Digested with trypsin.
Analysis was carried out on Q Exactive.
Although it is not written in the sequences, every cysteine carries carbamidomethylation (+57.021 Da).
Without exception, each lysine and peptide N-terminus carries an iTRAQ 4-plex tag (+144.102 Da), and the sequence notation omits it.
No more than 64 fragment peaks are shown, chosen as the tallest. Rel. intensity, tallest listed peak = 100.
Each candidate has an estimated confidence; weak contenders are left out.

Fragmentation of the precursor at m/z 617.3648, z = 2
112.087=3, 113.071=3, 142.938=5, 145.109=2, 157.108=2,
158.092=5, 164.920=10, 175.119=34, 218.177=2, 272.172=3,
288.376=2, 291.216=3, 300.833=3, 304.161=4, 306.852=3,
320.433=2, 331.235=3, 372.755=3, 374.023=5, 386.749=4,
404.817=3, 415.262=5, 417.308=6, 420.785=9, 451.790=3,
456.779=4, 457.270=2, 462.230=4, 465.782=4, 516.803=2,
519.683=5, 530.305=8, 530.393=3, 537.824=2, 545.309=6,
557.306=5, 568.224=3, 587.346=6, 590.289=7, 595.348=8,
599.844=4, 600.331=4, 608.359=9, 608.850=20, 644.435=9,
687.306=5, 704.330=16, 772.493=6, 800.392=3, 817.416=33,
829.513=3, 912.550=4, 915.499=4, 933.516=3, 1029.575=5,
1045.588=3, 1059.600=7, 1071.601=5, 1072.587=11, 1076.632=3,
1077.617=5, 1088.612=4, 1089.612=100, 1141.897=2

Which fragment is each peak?
m/z 175.119: y1
m/z 304.161: y2
m/z 462.230: y4
m/z 590.289: y5
m/z 704.330: y6
m/z 817.416: y7
m/z 417.308: b1
m/z 530.393: b2
m/z 644.435: b3
m/z 772.493: b4
m/z 386.749: b4++
m/z 829.513: b5
m/z 415.262: b5++
m/z 465.782: b6++
m/z 1059.600: b7
m/z 530.305: b7++
m/z 157.108: y1-H2O
m/z 158.092: y1-NH3
m/z 687.306: y6-NH3
m/z 800.392: y7-NH3
m/z 912.550: b6-H2O
m/z 456.779: b6-H2O++
m/z 457.270: b6-NH3++
m/z 608.359: parent-H2O++
m/z 608.850: parent-NH3++
m/z 112.087: R-NH3 immonium
m/z 145.109: whole tag

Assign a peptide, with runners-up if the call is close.
KLNQGTER
Est. probability: 0.90
Other possibilities: n/a

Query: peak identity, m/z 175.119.
m/z 175.119 = y1; the last residue (R), charge 1+.